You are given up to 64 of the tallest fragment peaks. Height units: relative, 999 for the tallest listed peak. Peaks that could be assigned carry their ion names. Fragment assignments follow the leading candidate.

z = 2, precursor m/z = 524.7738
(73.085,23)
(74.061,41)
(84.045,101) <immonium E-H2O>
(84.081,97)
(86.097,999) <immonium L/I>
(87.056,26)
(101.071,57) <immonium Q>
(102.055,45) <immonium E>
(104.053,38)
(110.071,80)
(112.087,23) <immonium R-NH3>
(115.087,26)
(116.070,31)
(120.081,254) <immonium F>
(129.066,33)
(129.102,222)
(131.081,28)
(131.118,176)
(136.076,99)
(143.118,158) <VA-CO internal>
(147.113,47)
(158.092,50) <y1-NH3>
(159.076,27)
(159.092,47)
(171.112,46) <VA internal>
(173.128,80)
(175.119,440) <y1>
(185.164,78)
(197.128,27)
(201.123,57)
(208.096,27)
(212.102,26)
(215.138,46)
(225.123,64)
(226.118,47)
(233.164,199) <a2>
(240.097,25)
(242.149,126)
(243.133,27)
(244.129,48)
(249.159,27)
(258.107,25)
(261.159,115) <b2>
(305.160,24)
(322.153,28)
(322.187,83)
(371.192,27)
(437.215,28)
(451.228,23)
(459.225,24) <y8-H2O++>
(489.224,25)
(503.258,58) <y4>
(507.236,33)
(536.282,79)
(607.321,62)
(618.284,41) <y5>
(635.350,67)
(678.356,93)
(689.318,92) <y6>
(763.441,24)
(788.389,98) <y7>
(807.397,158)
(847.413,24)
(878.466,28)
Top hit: LFVADEAQR [0.99]
Modified residues: none; Elemental formula: C46H73N13O15; Share of listed intensity explained: 52%; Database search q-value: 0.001; Residues whose order the peaks leave open: L1-F2, E6-Q8

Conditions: Sample conditions: organism: cyanobacterial consortium (Candidatus Phormidium alkaliphilum with heterotrophic bacteria); material: cell pellet; treatment: 13C-bicarbonate (2% 13C); setting: stirred photobioreactor, 16:8 h light:dark. Digestion: trypsin. Instrument: Q Exactive (fragmentation by HCD).